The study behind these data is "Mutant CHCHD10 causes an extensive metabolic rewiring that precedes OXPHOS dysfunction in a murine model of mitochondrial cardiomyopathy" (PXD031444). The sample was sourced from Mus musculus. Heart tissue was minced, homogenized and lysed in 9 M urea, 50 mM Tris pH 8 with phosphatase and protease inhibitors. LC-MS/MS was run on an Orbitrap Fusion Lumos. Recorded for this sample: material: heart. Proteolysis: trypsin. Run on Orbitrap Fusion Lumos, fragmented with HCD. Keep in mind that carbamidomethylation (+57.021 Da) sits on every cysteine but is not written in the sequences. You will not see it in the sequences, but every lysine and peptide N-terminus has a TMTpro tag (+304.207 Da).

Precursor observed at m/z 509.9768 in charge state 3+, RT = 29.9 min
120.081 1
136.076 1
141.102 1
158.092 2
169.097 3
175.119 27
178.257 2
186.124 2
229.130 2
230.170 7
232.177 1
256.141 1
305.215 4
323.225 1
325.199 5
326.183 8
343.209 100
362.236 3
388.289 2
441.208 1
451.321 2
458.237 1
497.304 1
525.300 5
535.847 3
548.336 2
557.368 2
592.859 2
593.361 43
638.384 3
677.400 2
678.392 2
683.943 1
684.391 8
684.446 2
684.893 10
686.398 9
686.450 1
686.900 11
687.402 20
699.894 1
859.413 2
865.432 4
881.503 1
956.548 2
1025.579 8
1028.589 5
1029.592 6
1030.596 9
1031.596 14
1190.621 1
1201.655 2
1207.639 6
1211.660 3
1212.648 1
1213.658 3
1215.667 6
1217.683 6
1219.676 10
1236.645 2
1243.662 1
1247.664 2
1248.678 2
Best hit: GYLKDPAR
Estimated confidence: 99%
Could also be: none in contention
Molecular formula: C57[13C]14H116N14[15N]4O18 | Monoisotopic mass: 1526.9066 Da | Precursor error: +1.3 ppm | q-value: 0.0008 | From protein: Long-chain-fatty-acid--CoA ligase 1 (Acsl1, P41216) | Protein positions: 519-526 | Observed mass: 1526.909 Da | Residues the ladder does not order: P6-A7
Interpreted peaks: 175.12 = y1, 343.21 = y3, 458.24 = y4, 362.24 = b1, 525.30 = b2, 638.38 = b3, 535.85 = b4++, 593.36 = b5++, 677.40 = b7++, 158.09 = y1-NH3, 229.13 = y2-NH3, 325.20 = y3-H2O, 326.18 = y3-NH3, 441.21 = y4-NH3, 497.30 = a2, 141.10 = int. PA-CO, 169.10 = int. PA, 548.34 = int. KD, 136.08 = Imm-Y, 305.22 = cleaved tag